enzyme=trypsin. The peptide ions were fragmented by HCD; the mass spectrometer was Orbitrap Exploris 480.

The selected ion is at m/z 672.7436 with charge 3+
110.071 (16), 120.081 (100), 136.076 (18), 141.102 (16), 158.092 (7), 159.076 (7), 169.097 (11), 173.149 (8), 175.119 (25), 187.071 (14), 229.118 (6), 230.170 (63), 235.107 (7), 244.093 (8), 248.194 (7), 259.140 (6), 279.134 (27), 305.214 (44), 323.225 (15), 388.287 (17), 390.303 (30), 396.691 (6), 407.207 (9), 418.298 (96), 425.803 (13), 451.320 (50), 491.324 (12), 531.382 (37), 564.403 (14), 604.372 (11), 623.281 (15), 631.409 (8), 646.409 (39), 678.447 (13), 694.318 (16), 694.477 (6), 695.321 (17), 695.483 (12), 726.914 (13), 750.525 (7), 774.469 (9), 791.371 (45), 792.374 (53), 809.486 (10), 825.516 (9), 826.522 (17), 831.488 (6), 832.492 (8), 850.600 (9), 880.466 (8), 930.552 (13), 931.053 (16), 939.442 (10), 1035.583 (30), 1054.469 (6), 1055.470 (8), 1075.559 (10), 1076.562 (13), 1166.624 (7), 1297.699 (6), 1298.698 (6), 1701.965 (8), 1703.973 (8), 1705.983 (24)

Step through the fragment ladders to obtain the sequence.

Converting the precursor at m/z 672.7436 (3+) to neutral mass gives 2015.209 Da.

y series (read from the C-terminus; start 19.018, water plus a proton):
y1 451.320: +432.302 = K(+304.21)
y2 564.403: +113.083 = L/I
y3 678.447: +114.044 = N
y4 809.486: +131.039 = M
y6 1035.583: +226.097 = a gap that fits E + P (order open)
y7 1166.624: +131.041 = M
What remains between the final y ion and the whole peptide (MH+)? 849.59 = a gap that fits K(+304.21) + L/I, after taking off the terminal +304.21 (order open)

b ions, from the N-terminus, starting at a proton (1.007):
b1 418.298: +417.291 = L/I with the terminal +304.21
b2 850.600: +432.302 = K(+304.21)

Result: [TMTpro]-LK[TMTpro]M<gap 226.097>MNLK[TMTpro], incomplete where a mass is shown. L = Leu or Ile.

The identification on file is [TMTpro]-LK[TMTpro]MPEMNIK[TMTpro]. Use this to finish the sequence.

PE accounts for the 226.097 gap (calc. 226.095).
Its calculated mass is 2015.209 Da, and the precursor gives 2015.209.

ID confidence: confident, 99%
Annotated peaks: b1 at 418.298 | y1 at 451.320 | tag ion at 305.214 | a1 at 390.303 | y6 at 1035.583 | y2 at 564.403 | y3 at 678.447 | b2 2+ at 425.803 | b7 2+ at 726.914 | b3 2+ at 491.324 | b5 2+ at 604.372 | y4 at 809.486 | b2 at 850.600 | y7 at 1166.624
Further peaks fit a co-eluting peptide: [TMTpro]-ILDQGEDFPASEMTR [z=3] - y1 at 175.119 | y3 at 407.207 | b2 at 531.382 | y5 at 623.281 | b3 at 646.409 | y6 at 694.318 | b4 at 774.469 | y7 at 791.371 | b5 at 831.488 | b7 at 1075.559